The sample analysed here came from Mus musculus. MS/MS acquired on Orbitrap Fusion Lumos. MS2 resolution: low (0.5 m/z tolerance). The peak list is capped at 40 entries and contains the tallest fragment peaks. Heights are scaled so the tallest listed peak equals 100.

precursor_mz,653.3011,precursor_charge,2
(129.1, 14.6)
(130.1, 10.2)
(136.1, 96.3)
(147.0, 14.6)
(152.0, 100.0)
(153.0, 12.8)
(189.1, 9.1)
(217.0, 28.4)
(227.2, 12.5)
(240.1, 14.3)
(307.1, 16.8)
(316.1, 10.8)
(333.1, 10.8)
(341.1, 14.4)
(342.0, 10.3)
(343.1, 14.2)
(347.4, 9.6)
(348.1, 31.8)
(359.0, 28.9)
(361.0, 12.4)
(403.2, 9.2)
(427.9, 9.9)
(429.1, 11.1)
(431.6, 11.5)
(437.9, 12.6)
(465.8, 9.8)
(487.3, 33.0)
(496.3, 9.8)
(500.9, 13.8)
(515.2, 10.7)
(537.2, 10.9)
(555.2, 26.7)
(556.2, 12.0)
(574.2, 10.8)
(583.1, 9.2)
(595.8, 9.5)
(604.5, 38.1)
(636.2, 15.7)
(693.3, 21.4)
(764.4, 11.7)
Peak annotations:
129.1,y_1-H2O
147.0,y_1
189.1,a_2
217.0,b_2
316.1,b_3
431.6,y_7²⁺
487.3,y_4
515.2,b_5
604.5,p-H3PO4²⁺
693.3,y_6-H3PO4
764.4,y_7-H3PO4
Call: SEVQAHS[Phospho]PSRK
Estimated probability: 98%
Mods: phosphorylation on S7
Formula: C50H85N18O21P
Calculated mass: 1304.5874 Da
Precursor error: +0.2 ppm
Explained intensity: 26%
Order not fixed by the main ion series: S1-E2, H6-S7, P8-R10